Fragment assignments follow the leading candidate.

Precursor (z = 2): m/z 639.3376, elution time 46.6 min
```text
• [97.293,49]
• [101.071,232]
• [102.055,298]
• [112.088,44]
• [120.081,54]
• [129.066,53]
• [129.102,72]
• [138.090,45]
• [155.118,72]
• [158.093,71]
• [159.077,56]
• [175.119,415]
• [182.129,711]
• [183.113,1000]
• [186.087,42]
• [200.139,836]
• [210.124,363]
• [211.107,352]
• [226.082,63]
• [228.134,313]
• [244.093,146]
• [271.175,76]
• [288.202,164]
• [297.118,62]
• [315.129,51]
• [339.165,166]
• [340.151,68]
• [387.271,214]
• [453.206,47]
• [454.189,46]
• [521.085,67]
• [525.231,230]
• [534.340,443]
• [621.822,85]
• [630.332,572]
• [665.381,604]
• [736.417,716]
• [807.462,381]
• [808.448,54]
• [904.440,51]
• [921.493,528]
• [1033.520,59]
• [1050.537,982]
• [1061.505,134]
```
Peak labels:
175.119	y1
288.202	y2
387.271	y3
534.340	y4
665.381	y5
736.417	y6
807.462	y7
921.493	y8
1050.537	y9
228.134	b2
158.093	y1-NH3
271.175	y2-NH3
1033.520	y9-NH3
210.124	b2-H2O
211.107	b2-NH3
339.165	b3-H2O
340.151	b3-NH3
453.206	b4-H2O
454.189	b4-NH3
525.231	b5-NH3
101.071	a1
200.139	a2
630.332	precursor-H2O++
186.087	internal-NA
226.082	internal-EN-H2O
244.093	internal-EN
297.118	internal-ENA-H2O
315.129	internal-ENA
102.055	imm(E)
112.088	imm(R-NH3)
120.081	imm(F)
Candidates, best first:
  QVENAAMFVLR (near certain, 99%)
Formula: C56H92N16O16S
Monoisotopic mass: 1276.6598 Da
Error: +0.7 ppm
Intensity explained: 78%
Bond coverage: 9 of 10
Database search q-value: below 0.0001
Protein's organism: Caulobacter vibrioides
Observed mass: 1276.661 Da

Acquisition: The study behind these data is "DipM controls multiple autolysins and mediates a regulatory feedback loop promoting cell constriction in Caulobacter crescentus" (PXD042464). The sample derives from Caulobacter vibrioides. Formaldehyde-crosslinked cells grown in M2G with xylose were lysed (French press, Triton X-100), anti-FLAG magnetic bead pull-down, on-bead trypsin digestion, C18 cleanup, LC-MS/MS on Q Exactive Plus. Sample details: strain: NA1000 derivative; material: cells; extract: anti-FLAG co-immunoprecipitation after formaldehyde crosslinking. Proteins were digested with trypsin. MS2 spectra: HCD, acquired on Q Exactive Plus.